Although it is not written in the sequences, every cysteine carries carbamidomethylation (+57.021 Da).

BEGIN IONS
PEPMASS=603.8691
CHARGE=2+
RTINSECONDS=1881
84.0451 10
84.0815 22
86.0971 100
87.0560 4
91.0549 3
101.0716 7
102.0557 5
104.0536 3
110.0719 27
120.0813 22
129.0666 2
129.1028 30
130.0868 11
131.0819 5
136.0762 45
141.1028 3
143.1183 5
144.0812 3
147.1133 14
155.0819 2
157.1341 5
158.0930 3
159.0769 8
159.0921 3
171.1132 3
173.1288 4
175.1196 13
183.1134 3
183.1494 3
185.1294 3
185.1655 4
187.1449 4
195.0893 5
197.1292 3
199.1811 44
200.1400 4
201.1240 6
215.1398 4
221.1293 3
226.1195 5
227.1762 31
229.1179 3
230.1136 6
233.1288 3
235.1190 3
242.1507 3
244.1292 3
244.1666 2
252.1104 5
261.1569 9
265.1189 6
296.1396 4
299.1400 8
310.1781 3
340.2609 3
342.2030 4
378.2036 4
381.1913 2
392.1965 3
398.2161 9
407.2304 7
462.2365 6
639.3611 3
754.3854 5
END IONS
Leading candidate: LLLLDLQHNK (prob. 99%)
Chemical formula: C55H95N15O15
Theoretical neutral mass: 1205.7132 Da
Bond coverage: 7 of 9
Protein: Proline and arginine rich end leucine rich repeat protein (PRELP, A0A286XFW4)
Residues: 199-208
Measured neutral mass: 1205.724 Da
Fragment annotation:
- 84.05: Imm-Q-NH3
- 84.08: Imm-K-NH3
- 86.10: Imm-L/I
- 87.06: Imm-N
- 101.07: Imm-Q
- 110.07: Imm-H
- 129.10: y1-H2O
- 130.09: y1-NH3
- 147.11: y1
- 199.18: a2
- 201.12: internal LD-CO
- 227.18: b2
- 229.12: internal LD
- 242.15: internal LQ
- 244.13: y2-NH3
- 252.11: internal HN
- 261.16: y2
- 340.26: b3
- 342.20: internal LLD
- 381.19: y3-NH3
- 398.22: y3
- 639.36: y5
- 754.39: y6

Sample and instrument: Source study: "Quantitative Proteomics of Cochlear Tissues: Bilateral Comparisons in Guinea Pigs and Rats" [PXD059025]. Species in the dataset: Rattus norvegicus and Cavia porcellus. The sample: run type: fraction series; material: cochlea (whole tissue); health: healthy; extract: SDS-PAGE in-gel trypsin digest; fraction: gel slice 4. Digestion protease: trypsin. Peptides were fragmented with HCD and the spectra were recorded on Q Exactive.